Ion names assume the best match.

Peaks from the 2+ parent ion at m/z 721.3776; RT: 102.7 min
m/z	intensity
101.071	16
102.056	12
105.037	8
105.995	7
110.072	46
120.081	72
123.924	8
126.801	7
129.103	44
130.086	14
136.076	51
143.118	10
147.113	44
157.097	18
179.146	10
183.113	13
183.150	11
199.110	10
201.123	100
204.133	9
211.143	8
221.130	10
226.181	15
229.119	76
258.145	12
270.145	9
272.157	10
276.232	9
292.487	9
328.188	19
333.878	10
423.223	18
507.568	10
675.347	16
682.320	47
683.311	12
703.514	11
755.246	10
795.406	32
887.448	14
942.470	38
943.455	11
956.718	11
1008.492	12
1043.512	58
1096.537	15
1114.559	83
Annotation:
147.11: y1 +K
423.22: y3 +FE
682.32: y5 +C[Carbamidomethyl]V
795.41: y6 +I
942.47: y7 +F
1043.51: y8 +T
1114.56: y9 +A
229.12: b2 +N[Deamidated]L
328.19: b3 +V
129.10: y1-H2O
130.09: y1-NH3
258.15: y2-H2O
1096.54: y9-H2O
201.12: a2
102.06: Imm-E
120.08: Imm-F
Peptide matches:
#1 N[Deamidated]LVATFIC[Carbamidomethyl]VFEK (0.99)
Formula: C67H104N14O19S | Theoretical neutral mass: 1440.7323 Da | Cleavages seen: 8 of 11 | Protein's organism: Homo sapiens | Residues the ladder does not order: N1-L2, C8-V9, F10-E11

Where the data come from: Sample species: Homo sapiens. The sample: strain: U2OS; treatment: untreated; time: 0 h; extract: His10-SUMO-2 conjugate purification (denaturing). Enzyme: trypsin. Fragmentation was done with HCD.